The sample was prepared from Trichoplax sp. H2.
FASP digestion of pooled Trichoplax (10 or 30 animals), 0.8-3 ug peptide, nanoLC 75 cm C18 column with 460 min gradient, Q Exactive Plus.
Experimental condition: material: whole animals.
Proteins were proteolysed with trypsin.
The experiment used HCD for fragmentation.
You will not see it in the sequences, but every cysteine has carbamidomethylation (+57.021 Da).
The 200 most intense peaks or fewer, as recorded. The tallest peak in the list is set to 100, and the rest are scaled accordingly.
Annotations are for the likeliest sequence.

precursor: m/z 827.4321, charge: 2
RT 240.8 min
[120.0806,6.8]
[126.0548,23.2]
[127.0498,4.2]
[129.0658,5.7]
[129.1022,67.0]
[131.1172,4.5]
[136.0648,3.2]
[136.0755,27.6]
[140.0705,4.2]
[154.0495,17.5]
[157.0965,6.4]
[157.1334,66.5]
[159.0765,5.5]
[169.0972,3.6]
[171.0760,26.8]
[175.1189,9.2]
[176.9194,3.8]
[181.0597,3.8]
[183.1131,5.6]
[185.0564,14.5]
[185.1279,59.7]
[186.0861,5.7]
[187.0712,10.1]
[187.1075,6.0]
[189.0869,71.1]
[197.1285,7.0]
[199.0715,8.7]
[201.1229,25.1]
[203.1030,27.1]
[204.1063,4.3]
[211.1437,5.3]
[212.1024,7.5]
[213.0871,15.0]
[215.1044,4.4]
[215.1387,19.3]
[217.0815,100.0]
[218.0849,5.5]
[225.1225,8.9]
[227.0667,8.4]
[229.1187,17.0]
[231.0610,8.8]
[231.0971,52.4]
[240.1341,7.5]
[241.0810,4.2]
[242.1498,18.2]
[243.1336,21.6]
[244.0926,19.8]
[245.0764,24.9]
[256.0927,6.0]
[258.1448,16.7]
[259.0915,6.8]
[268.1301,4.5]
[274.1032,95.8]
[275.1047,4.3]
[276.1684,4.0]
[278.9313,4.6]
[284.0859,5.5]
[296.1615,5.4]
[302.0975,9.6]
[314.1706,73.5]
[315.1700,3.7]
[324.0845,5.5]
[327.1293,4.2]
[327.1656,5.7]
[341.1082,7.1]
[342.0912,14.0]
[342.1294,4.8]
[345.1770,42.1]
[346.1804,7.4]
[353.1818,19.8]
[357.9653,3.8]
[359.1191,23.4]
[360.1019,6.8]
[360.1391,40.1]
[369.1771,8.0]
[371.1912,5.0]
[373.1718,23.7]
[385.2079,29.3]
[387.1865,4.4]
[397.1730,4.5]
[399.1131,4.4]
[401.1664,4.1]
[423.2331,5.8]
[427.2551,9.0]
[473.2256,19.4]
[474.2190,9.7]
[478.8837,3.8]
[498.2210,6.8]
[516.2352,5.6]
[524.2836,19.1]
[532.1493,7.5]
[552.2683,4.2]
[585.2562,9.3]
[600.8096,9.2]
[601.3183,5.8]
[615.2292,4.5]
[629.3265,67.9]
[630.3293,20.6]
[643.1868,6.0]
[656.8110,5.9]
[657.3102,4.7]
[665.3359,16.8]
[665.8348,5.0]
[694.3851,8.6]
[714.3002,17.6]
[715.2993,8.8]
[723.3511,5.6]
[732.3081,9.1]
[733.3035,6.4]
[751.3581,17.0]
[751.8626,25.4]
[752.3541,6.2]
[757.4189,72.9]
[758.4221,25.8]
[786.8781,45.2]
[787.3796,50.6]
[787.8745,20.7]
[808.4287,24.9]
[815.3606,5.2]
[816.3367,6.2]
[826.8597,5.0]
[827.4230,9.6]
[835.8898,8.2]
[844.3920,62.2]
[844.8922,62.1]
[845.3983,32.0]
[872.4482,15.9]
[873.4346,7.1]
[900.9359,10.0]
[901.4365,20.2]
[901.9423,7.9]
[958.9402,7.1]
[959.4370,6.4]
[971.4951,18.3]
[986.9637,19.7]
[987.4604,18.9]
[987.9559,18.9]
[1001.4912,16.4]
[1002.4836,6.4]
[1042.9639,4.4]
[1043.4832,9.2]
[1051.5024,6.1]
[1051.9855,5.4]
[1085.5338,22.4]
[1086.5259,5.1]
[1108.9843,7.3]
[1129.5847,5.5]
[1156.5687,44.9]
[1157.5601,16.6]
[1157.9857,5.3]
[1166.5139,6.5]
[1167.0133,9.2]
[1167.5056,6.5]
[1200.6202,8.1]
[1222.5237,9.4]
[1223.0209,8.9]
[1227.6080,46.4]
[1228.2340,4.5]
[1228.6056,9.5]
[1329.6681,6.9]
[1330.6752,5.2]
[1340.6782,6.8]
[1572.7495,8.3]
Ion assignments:
* 175.1189 = y1 +R
* 276.1684 = y2 +T
* 423.2331 = y3 +F
* 524.2836 = y4 +T
* 694.3851 = y6 +GI
* 808.4287 = y7 +N
* 971.4951 = y8 +Y
* 1085.5338 = y9 +N
* 1156.5687 = y10 +A
* 1227.6080 = y11 +A
* 1340.6782 = y12 +L
* 185.1279 = b2 +AI
* 314.1706 = b3 +E
* 427.2551 = b4 +L
* 296.1615 = b3-H2O
* 157.1334 = a2
* 385.2079 = int. ELAA
* 120.0806 = imm(F)
* 136.0755 = imm(Y)
* 1228.6056 = y11 13C
Putative IDs:
1) AIELAANYNGITFTR (0.99)
Chemical formula: C74H116N20O23
Error: -1.6 ppm
Share of listed intensity explained: 19%
Backbone bonds with an ion: 12 of 14
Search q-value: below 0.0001
Measured neutral mass: 1652.850 Da
Looks chimeric with: SEGVTEELQDDEGDIDAGDEAKEDKPRDEL/4 at m/z 826.87, with b2 217.0815, b3 274.1032, b4 373.1718, b5 474.2190, y5 629.3265, y6 757.4189, y7 872.4482, y8 1001.4912, y9 1129.5847, y10 1200.6202, y11 1329.6681, y14 1572.7495